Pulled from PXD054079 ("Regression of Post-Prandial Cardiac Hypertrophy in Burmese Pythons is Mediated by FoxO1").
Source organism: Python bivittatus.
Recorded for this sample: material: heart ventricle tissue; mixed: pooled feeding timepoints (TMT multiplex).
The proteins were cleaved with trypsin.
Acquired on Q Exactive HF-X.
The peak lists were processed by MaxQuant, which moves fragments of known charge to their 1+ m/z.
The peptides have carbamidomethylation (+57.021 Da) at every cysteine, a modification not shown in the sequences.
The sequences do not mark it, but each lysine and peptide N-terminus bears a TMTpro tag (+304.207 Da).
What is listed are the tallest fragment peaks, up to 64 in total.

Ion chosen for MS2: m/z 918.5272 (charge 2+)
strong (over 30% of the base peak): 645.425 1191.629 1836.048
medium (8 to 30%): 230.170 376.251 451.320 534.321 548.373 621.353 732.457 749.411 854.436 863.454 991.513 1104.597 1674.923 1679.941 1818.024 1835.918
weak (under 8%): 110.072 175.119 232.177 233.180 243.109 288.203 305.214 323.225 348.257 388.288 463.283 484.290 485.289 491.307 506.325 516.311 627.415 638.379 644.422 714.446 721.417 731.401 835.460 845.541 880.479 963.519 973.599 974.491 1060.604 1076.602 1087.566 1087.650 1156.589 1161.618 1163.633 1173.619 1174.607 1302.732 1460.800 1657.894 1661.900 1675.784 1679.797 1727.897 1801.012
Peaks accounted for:
451.320	y1
548.373	y2
645.425	y3
732.457	y4
845.541	y5
973.599	y6
1087.650	y7
1302.732	y9
1460.800	y11
376.251	b1
463.283	b2
534.321	b3
621.353	b4
749.411	b5
863.454	b6
991.513	b7
1104.597	b8
1191.629	b9
627.415	y3-H2O
714.446	y4-H2O
516.311	b3-H2O
731.401	b5-H2O
974.491	b7-NH3
1087.566	b8-NH3
1173.619	b9-H2O
1174.607	b9-NH3
348.257	a1
506.325	a3
721.417	a5
835.460	a6
963.519	a7
1076.602	a8
1163.633	a9
1836.048	p
243.109	internal-QN
305.214	intact tag
Ranked matches: {"ASASQNQLSPPK": "firm"}
PTMs: only the fixed ones
Calculated mass: 1835.0398 Da
Mass error: +0.0 ppm
Intensity explained: 77%
From protein: Leiomodin-2 (LMOD2, A0A9F2NGA8)
Location: 448-459
Observed mass: 1835.040 Da